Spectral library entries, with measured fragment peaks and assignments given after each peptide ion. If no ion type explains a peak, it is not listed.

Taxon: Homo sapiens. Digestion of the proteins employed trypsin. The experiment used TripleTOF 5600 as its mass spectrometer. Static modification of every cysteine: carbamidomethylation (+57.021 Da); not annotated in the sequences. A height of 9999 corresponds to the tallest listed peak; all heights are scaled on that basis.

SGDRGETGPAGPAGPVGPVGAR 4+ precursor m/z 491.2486
• 556.318 — 9999 <y6>
• 499.303 — 8545 <y5>
• 303.180 — 6536 <y3>
• 402.247 — 3628 <y4>
• 655.395 — 3583 <y7>
• 985.425 — 3583 <b11>
• 226.119 — 3390 <internal GPA>
• 928.417 — 3143 <b10>
• 493.217 — 2818 <b11^2>
• 602.259 — 2771 <b6>
• 605.784 — 2196 <b14^2>
• 742.301 — 2195 <b8-H2O>
• 250.154 — 2004 <y5^2>
• 760.312 — 2004 <b8>
• 957.440 — 1985 <a11>
• 254.149 — 1953 <internal GPV>
• 286.153 — 1731 <y3-NH3>
• 880.484 — 1295 <y10>
Match probability: 99%

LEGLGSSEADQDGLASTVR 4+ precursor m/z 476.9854
• 533.305 — 9999 <y5>
• 462.276 — 4572 <y4>
• 86.095 — 3193 <L/I immonium>
• 375.237 — 1705 <y3>
• 300.153 — 1553 <b3>
• 703.419 — 1476 <y7>
• 215.139 — 1200 <a2>
• 818.430 — 1180 <y8>
• 243.133 — 1056 <b2>
• 646.394 — 1007 <y6>
• 102.054 — 920 <E immonium>
• 773.368 — 896 <b8>
• 539.285 — 863 <b6-H2O>
• 274.184 — 858 <y2>
• 175.118 — 804 <y1>
• 445.233 — 804 <y4-NH3>
• 84.045 — 745 <E-H2O immonium>
• 257.160 — 717 <y2-NH3>
• 516.281 — 715 <y5-NH3>
• 626.319 — 683 <b7-H2O>
• 755.348 — 624 <b8-H2O>
• 88.040 — 532 <D immonium>
• 282.146 — 519 <b3-H2O>
• 217.082 — 488 <internal SE>
• 515.290 — 488 <y5-H2O>
• 844.415 — 484 <b9>
• 413.240 — 483 <b4>
• 800.426 — 460 <y8-H2O>
Match probability: 99%

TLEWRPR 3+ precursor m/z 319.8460
• 372.202 — 9999 <y5^2>
• 428.745 — 7607 <y6^2>
• 187.145 — 3520 <a2>
• 307.680 — 2661 <y4^2>
• 363.197 — 1377 <y5-H2O^2>
• 272.173 — 1276 <y2>
• 215.138 — 1135 <b2>
• 86.096 — 756 <L/I immonium>
• 175.120 — 663 <y1>
• 313.848 — 607 <precursor-H2O^3>
• 84.046 — 378 <E-H2O immonium>
• 255.150 — 373 <y2-NH3>
• 411.253 — 373 <y3-NH3>
• 726.371 — 327 <y5-NH3>
• 614.356 — 212 <y4>
Match probability: 98%